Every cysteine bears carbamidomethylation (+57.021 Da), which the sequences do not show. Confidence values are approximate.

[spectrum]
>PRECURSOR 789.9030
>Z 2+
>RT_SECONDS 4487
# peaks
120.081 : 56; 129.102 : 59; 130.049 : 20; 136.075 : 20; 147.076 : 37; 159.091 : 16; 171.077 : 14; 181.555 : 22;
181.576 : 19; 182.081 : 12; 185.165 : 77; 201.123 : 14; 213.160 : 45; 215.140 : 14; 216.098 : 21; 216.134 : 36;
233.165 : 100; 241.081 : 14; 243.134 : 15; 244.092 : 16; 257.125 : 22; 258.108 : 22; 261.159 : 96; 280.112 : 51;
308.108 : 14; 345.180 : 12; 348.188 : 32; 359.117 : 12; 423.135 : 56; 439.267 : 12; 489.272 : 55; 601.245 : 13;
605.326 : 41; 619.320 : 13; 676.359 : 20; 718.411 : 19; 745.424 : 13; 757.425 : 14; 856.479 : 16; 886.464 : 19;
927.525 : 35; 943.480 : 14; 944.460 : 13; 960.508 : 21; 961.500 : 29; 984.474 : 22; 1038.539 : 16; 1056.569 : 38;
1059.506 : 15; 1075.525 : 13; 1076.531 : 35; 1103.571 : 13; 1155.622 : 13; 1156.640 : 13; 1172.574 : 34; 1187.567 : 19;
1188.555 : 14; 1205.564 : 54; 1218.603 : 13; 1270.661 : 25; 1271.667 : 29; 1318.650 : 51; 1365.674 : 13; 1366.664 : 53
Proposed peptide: LFIEDNEIGSISKN
Est. probability: 99%
Elemental formula: C69H111N17O25 | Monoisotopic mass: 1577.7937 Da | Error: -1.4 ppm | Cleavages seen: 8 of 13 | Protein's organism: Homo sapiens
Ions assigned: a2 at 233.165, b2 at 261.159, immonium F at 120.081, y11 at 1205.564, b12 at 1318.650, y6 at 605.326, y10 at 1076.531, y3 at 348.188, y9 at 961.500, y7 at 718.411, y11-H2O at 1187.567, y10-NH3 at 1059.506, y11-NH3 at 1188.555, y9-H2O at 943.480, y9-NH3 at 944.460, int. EDN at 359.117, int. GSIS at 345.180

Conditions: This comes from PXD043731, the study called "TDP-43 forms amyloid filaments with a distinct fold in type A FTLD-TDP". The sample was sourced from Homo sapiens. Proteins were cut into peptides with chymotrypsin. Setup: Orbitrap Eclipse, HCD.